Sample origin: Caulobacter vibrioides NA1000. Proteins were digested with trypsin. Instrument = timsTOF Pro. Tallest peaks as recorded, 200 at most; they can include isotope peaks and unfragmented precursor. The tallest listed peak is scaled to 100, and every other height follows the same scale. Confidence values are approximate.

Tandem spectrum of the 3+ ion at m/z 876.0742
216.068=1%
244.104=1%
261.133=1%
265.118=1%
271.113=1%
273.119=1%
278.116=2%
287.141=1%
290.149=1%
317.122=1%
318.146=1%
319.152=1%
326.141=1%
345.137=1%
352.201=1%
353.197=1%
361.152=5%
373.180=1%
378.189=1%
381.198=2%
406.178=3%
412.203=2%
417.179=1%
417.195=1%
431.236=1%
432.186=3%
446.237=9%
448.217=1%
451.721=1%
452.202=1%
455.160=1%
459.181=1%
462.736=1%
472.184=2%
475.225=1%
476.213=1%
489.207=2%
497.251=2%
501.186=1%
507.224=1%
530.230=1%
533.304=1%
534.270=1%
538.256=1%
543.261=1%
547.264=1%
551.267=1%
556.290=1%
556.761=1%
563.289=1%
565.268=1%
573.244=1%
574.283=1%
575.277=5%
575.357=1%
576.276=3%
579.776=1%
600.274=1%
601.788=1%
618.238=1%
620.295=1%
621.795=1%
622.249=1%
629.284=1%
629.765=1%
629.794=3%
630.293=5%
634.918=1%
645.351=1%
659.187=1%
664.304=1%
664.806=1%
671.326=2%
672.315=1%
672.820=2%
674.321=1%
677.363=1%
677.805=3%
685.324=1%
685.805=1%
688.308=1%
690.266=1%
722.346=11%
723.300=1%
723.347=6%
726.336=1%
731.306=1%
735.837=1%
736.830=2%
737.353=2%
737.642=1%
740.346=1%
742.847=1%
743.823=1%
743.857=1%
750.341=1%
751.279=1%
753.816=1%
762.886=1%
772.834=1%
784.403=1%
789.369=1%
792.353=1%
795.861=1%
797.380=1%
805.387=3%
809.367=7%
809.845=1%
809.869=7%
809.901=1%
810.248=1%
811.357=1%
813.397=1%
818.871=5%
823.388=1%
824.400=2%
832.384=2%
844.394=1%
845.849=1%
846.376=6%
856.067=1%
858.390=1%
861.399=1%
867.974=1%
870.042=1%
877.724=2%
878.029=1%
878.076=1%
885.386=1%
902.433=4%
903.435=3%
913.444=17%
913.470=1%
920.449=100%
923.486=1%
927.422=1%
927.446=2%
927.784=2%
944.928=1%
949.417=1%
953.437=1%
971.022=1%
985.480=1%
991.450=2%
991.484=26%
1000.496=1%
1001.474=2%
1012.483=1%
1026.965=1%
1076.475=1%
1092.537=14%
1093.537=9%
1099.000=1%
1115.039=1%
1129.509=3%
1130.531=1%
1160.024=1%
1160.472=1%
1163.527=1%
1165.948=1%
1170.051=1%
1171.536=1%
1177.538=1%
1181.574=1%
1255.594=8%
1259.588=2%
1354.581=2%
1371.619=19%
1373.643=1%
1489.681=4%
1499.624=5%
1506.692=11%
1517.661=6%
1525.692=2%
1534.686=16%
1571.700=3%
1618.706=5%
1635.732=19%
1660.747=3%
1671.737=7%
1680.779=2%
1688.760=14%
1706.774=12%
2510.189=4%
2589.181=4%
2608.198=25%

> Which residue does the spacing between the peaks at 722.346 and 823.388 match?
A gap of 101.042 fits threonine (T), residue mass 101.048.

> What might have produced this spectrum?
DGLFTHLESEQNYTAPTFEGVDR
Confidence: secure, 99%

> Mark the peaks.
265.118 = int. YT, 273.119 = y2-NH3, 278.116 = int. NY, 290.149 = y2, 352.201 = int. THL, 412.203 = y7 2+, 446.237 = y4, 448.217 = b8-H2O 2+, 451.721 = y8-H2O 2+, 459.181 = int. SEQN, 507.224 = int. QNYT, 538.256 = y10-NH3 2+, 565.268 = b10 2+, 575.277 = y5, 576.276 = y5 isotope, 620.295 = b11-H2O 2+, 629.284 = b11 2+, 671.326 = b6, 677.805 = b12-NH3 2+, 685.324 = y12 2+, 722.346 = y6, 723.347 = y6 isotope, 740.346 = y13-H2O 2+, 784.403 = b7, 805.387 = y7-H2O, 809.367 = b14-H2O 2+, 809.845 = b14-NH3 2+, 809.869 = b14-H2O 2+ isotope, 823.388 = y7, 902.433 = y8-H2O, 903.435 = y8-H2O isotope, 913.444 = b8, 920.449 = y8, 991.484 = y9, 1092.537 = y10, 1093.537 = y10 isotope, 1129.509 = b10, 1160.024 = b21-H2O 2+, 1255.594 = y11, 1354.581 = b12-NH3, 1371.619 = b12, 1506.692 = a13, 1517.661 = b13-NH3, 1534.686 = b13, 1618.706 = b14-NH3, 1635.732 = b14, 1688.760 = b15-H2O, 1706.774 = b15

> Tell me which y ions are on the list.
y2, y4, y5, y6, y7, y8, y9, y10, y11 and y12.